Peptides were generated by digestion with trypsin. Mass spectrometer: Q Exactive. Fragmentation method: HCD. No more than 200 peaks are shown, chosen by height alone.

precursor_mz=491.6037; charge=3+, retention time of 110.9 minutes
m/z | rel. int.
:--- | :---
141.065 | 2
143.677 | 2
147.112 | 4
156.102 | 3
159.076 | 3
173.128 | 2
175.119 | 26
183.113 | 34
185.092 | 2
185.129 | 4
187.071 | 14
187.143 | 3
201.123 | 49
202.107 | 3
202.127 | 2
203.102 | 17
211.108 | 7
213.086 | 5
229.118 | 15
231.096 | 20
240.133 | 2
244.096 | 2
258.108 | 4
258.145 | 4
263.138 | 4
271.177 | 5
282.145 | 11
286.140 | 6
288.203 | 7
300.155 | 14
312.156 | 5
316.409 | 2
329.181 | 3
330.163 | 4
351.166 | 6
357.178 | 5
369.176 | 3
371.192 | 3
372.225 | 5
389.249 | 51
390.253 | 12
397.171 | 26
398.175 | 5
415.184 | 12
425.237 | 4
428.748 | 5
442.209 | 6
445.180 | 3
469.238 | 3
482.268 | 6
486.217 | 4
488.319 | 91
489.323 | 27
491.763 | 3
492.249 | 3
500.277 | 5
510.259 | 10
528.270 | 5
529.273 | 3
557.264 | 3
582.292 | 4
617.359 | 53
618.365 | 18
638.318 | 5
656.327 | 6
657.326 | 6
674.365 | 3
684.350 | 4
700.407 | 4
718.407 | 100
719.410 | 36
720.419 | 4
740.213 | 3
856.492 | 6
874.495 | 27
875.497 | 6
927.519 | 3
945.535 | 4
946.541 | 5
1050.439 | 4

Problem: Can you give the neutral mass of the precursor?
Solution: 1471.789 Da, the result of (m/z minus 1.00728) times 3.

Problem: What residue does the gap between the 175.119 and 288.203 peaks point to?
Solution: The distance between the peaks is 113.084, which fits the residue mass of leucine or isoleucine (L/I), 113.084.

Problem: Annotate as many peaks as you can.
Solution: 175.12 [y1], 288.20 [y2], 389.25 [y3], 488.32 [y4], 617.36 [y5], 718.41 [y6], 874.50 [y8], 945.54 [y9], 229.12 [b2], 300.16 [b3], 415.18 [b4], 528.27 [b5], 656.33 [b7], 271.18 [y2-NH3], 372.23 [y3-NH3], 700.41 [y6-H2O], 856.49 [y8-H2O], 428.75 [y8-H2O(2+)], 927.52 [y9-H2O], 211.11 [b2-H2O], 282.15 [b3-H2O], 397.17 [b4-H2O], 510.26 [b5-H2O], 638.32 [b7-H2O], 201.12 [a2], 159.08 [internal AD-CO], 185.13 [internal IA], 187.07 [internal AD], 203.10 [internal TE-CO], 213.09 [internal TE-H2O], 231.10 [internal TE], 240.13 [internal GVT-H2O], 258.15 [internal GVT], 286.14 [internal VAD], 312.16 [internal VTE-H2O], 329.18 [internal AGVT], 330.16 [internal VTE], 357.18 [internal DIAG], 371.19 [internal ADIA], 202.13 [a2 13C], 390.25 [y3 13C], 398.18 [b4-H2O 13C], 489.32 [y4 13C], 618.37 [y5 13C], 719.41 [y6 13C], 720.42 [y6 13C2], 875.50 [y8 13C], 946.54 [y9 13C]

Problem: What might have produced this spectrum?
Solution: {"EVADIAGVTEVTIR": "firm, 99%"}

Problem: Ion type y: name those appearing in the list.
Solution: y1, y2, y3, y4, y5, y6, y8 and y9.